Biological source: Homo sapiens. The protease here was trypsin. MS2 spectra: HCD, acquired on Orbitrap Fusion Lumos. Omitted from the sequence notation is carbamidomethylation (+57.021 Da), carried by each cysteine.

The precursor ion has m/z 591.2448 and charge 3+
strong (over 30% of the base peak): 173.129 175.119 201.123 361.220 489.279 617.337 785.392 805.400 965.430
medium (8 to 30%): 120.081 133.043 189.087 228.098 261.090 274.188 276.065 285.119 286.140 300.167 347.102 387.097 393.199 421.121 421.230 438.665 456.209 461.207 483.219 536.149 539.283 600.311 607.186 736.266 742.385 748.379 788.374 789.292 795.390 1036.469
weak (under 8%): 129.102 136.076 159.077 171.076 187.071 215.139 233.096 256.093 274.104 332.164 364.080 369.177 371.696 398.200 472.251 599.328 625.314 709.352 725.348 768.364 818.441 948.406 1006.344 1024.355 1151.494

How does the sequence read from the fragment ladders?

The precursor ion (m/z 591.2448, charge 3+) has a neutral mass of 1770.713 Da.

y ladder as read from the C-terminus, with water plus a proton (19.018) as the base:
y1 175.119: +156.101 = R
y2 274.188: +99.069 = V
y3 361.220: +87.032 = S
y4 489.279: +128.059 = Q
y5 617.337: +128.058 = Q
y6 748.379: +131.042 = M
y7 805.400: +57.021 = G
y8 965.430: +160.030 = C(+57.02)
y9 1036.469: +71.039 = A
y10 1151.494: +115.025 = D
MH+ - last y ion: 620.23 = unidentified residues

b series, read from the N-terminus, beginning at a proton (1.007):
b2 201.123: +200.116 = perhaps L/I + S, or T + V (order unknown)
b3 332.164: +131.041 = M
b4 461.207: +129.043 = E
b6 736.266: +275.059 = perhaps C(+57.02) + D (order unknown)
b? 1024.355: +288.089 = perhaps C(+57.02) + Q (order unknown)

From b 461.207, y 1151.494 and the neutral mass: 160.03 = C(+57.02)

Combined: [gap 200.116]MECDACGMQQSVR. These steps give only the mass of each gap.

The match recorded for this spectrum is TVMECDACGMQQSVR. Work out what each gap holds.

- TV: calculated 200.116, observed 200.116
Calculated mass 1770.716 Da; observed 1770.713 Da.

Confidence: 0.99
Labelled peaks: y1 at 175.12; y2 at 274.19; y3 at 361.22; y4 at 489.28; y5 at 617.34; y6 at 748.38; y7 at 805.40; y8 at 965.43; y8 2+ at 483.22; y9 at 1036.47; y10 at 1151.49; b2 at 201.12; b3 at 332.16; b4 at 461.21; b6 at 736.27; b9 at 1024.36; y4-NH3 at 472.25; y5-H2O at 599.33; y5-NH3 at 600.31; y5-H2O 2+ at 300.17; y7-NH3 at 788.37; y8-NH3 at 948.41; b7-H2O at 789.29; b9-H2O at 1006.34; a2 at 173.13; internal-DA-CO at 159.08; internal-DA at 187.07; internal-ME-CO at 233.10; internal-ME at 261.09; internal-CD at 276.07; internal-CDA at 347.10; internal-MEC at 421.12; internal-MECD at 536.15; Imm-C(cam) at 133.04